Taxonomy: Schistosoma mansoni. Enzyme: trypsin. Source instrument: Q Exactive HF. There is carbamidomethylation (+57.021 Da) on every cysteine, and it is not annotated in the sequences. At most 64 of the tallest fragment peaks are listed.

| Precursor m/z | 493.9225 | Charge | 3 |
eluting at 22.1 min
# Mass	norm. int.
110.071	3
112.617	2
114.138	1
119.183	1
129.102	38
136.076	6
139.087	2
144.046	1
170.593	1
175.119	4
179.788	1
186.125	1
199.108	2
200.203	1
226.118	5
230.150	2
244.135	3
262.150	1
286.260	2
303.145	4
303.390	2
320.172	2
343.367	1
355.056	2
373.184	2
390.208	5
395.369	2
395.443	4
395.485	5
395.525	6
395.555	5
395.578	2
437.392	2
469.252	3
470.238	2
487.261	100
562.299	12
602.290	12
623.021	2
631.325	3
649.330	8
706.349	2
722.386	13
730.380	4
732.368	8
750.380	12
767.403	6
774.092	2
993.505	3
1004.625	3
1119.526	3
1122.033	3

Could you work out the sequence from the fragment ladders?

From precursor m/z 493.9225 and charge 3+, the neutral mass comes to 1478.746 Da.

y series read C-terminus first; origin at water plus a proton (19.018):
y1 175.119: +156.101 = R
y2 262.150: +87.031 = S
y3 390.208: +128.058 = Q
y4 487.261: +97.053 = P
y5 602.290: +115.029 = D
y6 730.380: +128.090 = K
From the last y ion to the whole peptide (MH+): 749.37 = a stretch that the mass alone does not identify

b series (read from the N-terminus; start 1.007, a proton):
b2 320.172: +319.165 = a gap, perhaps R + Y
b4 562.299: +242.127 = a gap, perhaps E + L/I, or K + N
b5 649.330: +87.031 = S
b6 750.380: +101.050 = T
b8 993.505: +243.125 = a gap, perhaps D + K, or R + S

Result: [gap 319.165][gap 242.127]STKDPQSR, incomplete where a mass is shown.

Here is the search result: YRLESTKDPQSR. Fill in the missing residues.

- YR: calculated 319.164, observed 319.165
- LE: calculated 242.127, observed 242.127
The peptide's calculated mass is 1478.748 Da.

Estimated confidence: secure
Fragment matches: 136.076 = immonium Y, 175.119 = y1+, 226.118 = internal PQ, 230.150 = internal TK, 244.135 = y4++, 262.150 = y2+, 303.145 = b2-NH3+, 320.172 = b2+, 373.184 = y3-NH3+, 390.208 = y3+, 469.252 = y4-H2O+, 470.238 = y4-NH3+, 487.261 = y4+, 562.299 = b4+, 602.290 = y5+, 631.325 = b5-H2O+, 649.330 = b5+, 722.386 = a6+, 730.380 = y6+, 732.368 = b6-H2O+, 750.380 = b6+, 993.505 = b8+